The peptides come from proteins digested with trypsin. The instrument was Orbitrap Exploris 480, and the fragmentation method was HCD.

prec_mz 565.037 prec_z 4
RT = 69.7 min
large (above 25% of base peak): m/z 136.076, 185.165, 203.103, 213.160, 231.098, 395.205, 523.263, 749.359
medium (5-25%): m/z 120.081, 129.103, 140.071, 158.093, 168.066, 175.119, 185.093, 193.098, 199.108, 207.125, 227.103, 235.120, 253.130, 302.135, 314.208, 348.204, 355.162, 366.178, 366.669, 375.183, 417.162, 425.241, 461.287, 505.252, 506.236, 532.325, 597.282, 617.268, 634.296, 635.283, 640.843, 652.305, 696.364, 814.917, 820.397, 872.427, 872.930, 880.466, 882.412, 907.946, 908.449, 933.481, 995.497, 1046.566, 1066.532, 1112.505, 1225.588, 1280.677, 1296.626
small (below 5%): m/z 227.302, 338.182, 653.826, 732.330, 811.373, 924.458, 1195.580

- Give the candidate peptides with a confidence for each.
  {"LVTEADGYQPHLIAPEQGYR": "very high"}

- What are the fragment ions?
  m/z 185.17: a2
m/z 523.26: y4
m/z 395.21: y3
m/z 203.10: int TE-CO
m/z 231.10: int TE
m/z 213.16: b2
m/z 136.08: imm. Y
m/z 749.36: y6
m/z 175.12: y1
m/z 375.18: y6++
m/z 652.31: y5
m/z 820.40: y7
m/z 235.12: int PH
m/z 933.48: y8
m/z 634.30: y5-H2O
m/z 506.24: y4-NH3
m/z 1280.68: y11
m/z 1046.57: y9
m/z 532.33: int PHLIA
m/z 227.10: int PE
m/z 908.45: y16++ iso1
m/z 640.84: y11++
m/z 302.14: int TEA
m/z 907.95: y16++
m/z 314.21: b3
m/z 199.11: int PE-CO
m/z 348.20: int PHL
m/z 366.67: y6-NH3++
m/z 505.25: y4-H2O
m/z 696.36: y12-NH3++
m/z 872.93: y15++ iso1
m/z 366.18: y6-H2O++
m/z 814.92: y14++
m/z 461.29: int PHLI
m/z 417.16: int TEAD
m/z 597.28: b11-H2O++
m/z 207.13: int PH-CO
m/z 425.24: b4-H2O
m/z 635.28: y5-NH3
m/z 158.09: y1-NH3
m/z 355.16: int PEQ
m/z 872.43: y15++
m/z 338.18: y2
m/z 653.83: b12-H2O++
m/z 732.33: y6-NH3

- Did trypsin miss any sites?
  Missed sites: 0.

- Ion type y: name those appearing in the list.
  y1, y2, y3, y4, y5, y6, y7, y8, y9, y11, y14, y15 and y16.

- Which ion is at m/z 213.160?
  m/z 213.160 is identified as b2, representing the first 2 residues (LV), charge 1+.